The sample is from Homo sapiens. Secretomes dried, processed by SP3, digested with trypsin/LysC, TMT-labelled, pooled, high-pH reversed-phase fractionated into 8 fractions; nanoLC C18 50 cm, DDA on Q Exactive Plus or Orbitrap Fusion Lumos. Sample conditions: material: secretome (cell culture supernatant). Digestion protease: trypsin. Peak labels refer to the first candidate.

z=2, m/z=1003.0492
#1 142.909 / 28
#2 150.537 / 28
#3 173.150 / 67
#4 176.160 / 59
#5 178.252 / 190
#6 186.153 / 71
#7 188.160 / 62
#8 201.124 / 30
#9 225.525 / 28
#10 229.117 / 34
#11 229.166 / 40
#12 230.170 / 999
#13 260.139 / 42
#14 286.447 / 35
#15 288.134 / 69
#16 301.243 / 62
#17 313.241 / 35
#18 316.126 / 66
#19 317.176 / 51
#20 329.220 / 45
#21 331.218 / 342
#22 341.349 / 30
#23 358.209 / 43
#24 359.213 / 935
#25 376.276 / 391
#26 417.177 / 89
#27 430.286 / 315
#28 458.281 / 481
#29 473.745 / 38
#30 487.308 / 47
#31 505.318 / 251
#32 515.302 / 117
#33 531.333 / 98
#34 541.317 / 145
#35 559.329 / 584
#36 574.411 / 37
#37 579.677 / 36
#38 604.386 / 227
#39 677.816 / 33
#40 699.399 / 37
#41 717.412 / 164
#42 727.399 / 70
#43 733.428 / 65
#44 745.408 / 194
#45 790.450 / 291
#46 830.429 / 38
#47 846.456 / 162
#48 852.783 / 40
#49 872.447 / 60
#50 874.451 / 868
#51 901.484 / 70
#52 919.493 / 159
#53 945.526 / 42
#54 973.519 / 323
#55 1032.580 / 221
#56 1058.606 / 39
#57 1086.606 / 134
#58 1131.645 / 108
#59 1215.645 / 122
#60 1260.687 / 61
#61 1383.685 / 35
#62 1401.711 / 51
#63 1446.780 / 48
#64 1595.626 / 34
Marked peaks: 376.28 is y1 +K[TMT6plex] | 505.32 is y2 +E | 604.39 is y3 +V | 733.43 is y4 +E | 790.45 is y5 +G | 919.49 is y6 +E | 1032.58 is y7 +L | 1131.65 is y8 +V | 1260.69 is y9 +E | 1446.78 is y10 +W | 359.21 is b1 +[TMT6plex]-E | 458.28 is b2 +V | 559.33 is b3 +T | 745.41 is b4 +W | 874.45 is b5 +E | 973.52 is b6 +V | 1086.61 is b7 +L | 1215.65 is b8 +E | 1401.71 is b10 +GE | 487.31 is y2-H2O | 901.48 is y6-H2O | 541.32 is b3-H2O | 727.40 is b4-H2O | 331.22 is a1 | 430.29 is a2 | 531.33 is a3 | 717.41 is a4 | 846.46 is a5 | 945.53 is a6 | 1058.61 is a7 | 201.12 is int(VT) | 229.12 is int(EV) | 260.14 is int(TW-CO) | 288.13 is int(TW) | 417.18 is int(TWE) | 230.17 is tag ion
Putative IDs: {"[TMT6plex]-EVTWEVLEGEVEK[TMT6plex]": 0.99}
Mods: a TMT 6/10/11-plex tag on the N-terminus and a TMT 6/10/11-plex tag on K13 | Monoisotopic mass: 2004.0821 Da | Mass error: +0.9 ppm | Backbone bonds with an ion: 12 of 12 | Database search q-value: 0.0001 | Species: Homo sapiens | Measured neutral mass: 2004.084 Da | Residues whose order the peaks leave open: none